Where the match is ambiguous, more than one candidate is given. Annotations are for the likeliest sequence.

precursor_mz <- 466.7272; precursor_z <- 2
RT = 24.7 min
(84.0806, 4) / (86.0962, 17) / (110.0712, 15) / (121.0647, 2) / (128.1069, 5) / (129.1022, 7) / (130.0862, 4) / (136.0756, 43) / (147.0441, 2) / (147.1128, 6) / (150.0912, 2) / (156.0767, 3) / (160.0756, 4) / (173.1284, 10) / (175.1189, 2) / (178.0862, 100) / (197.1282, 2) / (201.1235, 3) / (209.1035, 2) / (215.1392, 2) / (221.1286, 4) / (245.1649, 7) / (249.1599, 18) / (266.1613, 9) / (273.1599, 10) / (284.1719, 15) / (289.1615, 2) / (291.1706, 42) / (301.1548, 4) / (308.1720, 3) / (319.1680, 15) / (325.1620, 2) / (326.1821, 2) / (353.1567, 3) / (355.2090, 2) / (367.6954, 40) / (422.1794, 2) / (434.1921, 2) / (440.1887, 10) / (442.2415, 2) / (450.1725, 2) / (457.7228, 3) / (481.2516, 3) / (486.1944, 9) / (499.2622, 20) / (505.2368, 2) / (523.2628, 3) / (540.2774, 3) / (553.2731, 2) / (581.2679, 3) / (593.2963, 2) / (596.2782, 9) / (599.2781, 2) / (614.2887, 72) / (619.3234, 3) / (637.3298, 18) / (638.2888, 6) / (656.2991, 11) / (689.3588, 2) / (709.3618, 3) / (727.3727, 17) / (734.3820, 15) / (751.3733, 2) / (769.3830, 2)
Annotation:
147.1128  y1 +K
284.1719  y2 +H
355.2090  y3 +A
442.2415  y4 +S
499.2622  y5 +G
614.2887  y6 +D
727.3727  y7 +I
319.1680  b2 +[+42.0106]-YI
434.1921  b3 +D
129.1022  y1-H2O
130.0862  y1-NH3
266.1613  y2-H2O
481.2516  y5-H2O
596.2782  y6-H2O
709.3618  y7-H2O
301.1548  b2-H2O
178.0862  a1
291.1706  a2
457.7228  precursor-H2O^2+
209.1035  internal AH
353.1567  internal GSAH
84.0806  imm K-NH3
86.0962  imm L/I
110.0712  imm H
136.0756  imm Y
First choice: [+42.0106]-YIDGSAHK
Probability: 75%
Measured neutral mass: 931.440 Da

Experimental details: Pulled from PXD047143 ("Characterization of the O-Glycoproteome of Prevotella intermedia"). The sample originates from Prevotella intermedia ATCC 25611 = DSM 20706. Recorded for this sample: strain: ATCC 25611. Enzymatic digestion was performed using trypsin. Data were collected on Orbitrap Fusion Lumos.